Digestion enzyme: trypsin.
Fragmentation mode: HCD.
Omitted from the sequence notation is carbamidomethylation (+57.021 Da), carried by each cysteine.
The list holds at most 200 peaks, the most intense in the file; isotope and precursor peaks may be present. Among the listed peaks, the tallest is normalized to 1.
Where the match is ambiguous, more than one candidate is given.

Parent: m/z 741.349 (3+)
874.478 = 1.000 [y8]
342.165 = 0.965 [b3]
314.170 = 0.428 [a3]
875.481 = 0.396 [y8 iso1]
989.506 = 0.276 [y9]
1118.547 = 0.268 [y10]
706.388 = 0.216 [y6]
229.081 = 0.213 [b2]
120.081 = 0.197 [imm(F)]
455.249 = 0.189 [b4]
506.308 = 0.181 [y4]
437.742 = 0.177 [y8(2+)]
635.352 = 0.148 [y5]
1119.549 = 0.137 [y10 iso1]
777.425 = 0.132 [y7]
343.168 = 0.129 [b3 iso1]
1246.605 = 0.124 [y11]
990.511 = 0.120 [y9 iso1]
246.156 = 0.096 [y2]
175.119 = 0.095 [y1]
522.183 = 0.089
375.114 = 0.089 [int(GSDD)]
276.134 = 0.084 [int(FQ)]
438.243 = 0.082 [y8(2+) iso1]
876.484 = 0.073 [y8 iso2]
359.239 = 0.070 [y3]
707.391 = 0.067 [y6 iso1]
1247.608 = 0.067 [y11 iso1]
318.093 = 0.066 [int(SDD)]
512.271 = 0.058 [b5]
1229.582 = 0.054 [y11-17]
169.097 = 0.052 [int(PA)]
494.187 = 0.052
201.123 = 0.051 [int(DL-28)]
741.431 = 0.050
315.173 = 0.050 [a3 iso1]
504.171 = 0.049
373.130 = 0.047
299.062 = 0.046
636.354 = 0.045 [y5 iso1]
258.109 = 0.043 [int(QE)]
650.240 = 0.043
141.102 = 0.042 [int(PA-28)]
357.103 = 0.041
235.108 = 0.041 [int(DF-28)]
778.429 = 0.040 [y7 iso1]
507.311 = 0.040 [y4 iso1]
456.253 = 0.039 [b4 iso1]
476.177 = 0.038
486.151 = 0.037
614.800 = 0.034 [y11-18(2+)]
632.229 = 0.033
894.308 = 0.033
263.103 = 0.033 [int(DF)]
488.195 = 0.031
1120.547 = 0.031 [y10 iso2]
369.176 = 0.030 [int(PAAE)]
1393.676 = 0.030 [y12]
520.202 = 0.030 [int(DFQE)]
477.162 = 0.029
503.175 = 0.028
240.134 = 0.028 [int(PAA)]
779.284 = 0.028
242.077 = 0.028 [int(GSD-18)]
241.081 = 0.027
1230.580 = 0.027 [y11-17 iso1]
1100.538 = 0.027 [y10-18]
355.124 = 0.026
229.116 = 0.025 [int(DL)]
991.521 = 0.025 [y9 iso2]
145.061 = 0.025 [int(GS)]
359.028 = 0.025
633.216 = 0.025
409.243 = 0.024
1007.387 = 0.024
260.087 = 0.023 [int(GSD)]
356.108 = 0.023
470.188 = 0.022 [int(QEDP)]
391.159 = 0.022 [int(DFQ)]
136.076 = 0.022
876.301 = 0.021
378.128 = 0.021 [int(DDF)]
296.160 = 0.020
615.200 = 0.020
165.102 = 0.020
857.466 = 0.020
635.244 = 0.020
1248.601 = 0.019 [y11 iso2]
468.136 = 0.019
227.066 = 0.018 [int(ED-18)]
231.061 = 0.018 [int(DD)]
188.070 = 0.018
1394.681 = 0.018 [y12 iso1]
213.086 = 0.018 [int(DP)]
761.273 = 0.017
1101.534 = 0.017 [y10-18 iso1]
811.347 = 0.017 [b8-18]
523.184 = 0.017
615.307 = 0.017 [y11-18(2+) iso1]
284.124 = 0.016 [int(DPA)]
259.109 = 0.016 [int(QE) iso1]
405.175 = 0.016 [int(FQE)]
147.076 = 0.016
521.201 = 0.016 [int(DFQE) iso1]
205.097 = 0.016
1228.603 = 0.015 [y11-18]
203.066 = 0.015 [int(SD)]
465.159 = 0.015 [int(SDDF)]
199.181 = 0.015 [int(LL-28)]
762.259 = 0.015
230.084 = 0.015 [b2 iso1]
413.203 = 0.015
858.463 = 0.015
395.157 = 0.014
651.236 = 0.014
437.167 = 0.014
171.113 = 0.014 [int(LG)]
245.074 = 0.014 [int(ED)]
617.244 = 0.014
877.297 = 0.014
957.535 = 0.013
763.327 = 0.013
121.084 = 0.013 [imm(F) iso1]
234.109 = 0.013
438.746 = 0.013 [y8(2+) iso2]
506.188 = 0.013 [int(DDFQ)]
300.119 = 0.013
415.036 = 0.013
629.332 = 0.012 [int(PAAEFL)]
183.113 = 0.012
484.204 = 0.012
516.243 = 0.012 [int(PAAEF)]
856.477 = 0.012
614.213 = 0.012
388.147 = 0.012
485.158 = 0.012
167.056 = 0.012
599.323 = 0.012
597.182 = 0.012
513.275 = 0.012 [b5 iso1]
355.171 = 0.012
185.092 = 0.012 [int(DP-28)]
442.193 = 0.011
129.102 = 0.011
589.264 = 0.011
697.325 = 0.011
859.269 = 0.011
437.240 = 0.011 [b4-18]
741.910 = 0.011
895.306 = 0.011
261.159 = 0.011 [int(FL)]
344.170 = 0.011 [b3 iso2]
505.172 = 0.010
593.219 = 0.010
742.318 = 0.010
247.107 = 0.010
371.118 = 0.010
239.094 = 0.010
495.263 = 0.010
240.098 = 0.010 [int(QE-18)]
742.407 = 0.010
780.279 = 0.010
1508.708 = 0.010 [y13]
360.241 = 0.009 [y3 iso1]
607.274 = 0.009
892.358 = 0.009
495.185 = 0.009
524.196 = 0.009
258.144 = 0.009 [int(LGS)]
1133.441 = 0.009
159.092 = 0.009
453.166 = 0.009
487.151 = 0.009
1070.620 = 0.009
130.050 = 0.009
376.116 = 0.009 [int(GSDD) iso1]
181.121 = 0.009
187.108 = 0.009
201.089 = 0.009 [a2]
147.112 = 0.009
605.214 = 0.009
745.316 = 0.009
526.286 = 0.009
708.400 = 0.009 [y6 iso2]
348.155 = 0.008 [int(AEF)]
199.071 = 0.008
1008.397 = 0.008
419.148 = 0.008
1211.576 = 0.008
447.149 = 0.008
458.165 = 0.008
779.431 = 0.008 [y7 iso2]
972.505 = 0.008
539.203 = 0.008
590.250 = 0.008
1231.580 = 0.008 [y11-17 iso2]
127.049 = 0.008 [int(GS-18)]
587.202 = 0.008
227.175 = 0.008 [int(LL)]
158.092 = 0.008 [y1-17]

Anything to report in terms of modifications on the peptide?
Yes. To be listed: acetylation on the N-terminus.

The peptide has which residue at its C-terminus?
R, that is, arginine.

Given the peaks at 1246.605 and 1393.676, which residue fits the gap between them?
Observed 147.071, residue mass 147.068, matched to phenylalanine (F).

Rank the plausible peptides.
[+42.0106]-ADLLGSDDFQEDPAAEFLAR
Reliability: 0.99
Next best: none